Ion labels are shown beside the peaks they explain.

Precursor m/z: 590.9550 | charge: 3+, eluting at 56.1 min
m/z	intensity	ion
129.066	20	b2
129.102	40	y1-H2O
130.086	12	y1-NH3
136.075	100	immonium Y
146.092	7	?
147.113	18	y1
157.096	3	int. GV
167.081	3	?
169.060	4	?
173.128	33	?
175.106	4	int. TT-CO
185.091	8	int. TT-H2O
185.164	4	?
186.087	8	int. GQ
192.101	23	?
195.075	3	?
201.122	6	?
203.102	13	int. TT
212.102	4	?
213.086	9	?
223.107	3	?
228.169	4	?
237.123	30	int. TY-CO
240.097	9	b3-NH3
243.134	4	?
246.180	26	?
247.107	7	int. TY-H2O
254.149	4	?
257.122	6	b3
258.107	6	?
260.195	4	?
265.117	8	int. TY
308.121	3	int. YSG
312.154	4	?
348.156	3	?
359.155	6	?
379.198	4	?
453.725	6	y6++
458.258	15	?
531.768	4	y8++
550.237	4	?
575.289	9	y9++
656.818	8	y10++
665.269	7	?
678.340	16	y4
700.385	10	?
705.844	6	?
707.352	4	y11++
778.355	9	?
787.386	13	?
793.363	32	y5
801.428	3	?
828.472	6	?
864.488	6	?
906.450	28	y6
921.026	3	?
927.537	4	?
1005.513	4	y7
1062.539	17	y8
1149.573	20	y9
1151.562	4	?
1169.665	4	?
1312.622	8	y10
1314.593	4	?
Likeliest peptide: AGQTTYSGVIDC[Nethylmaleimide]FRK
Confidence in the match: confident
Not ruled out: none
Modifications: N-ethylmaleimide on C12; Elemental formula: C77H119N21O25S; Calculated monoisotopic mass: 1769.8407 Da; Precursor mass error: +1.4 ppm; Bond coverage: 11 of 14; Neutral mass: 1769.843 Da

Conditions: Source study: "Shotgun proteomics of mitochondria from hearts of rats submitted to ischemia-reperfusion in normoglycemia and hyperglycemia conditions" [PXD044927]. Sampled organism(s): Rattus norvegicus. The proteins underwent trypsin digestion. Instrument | Q Exactive HF.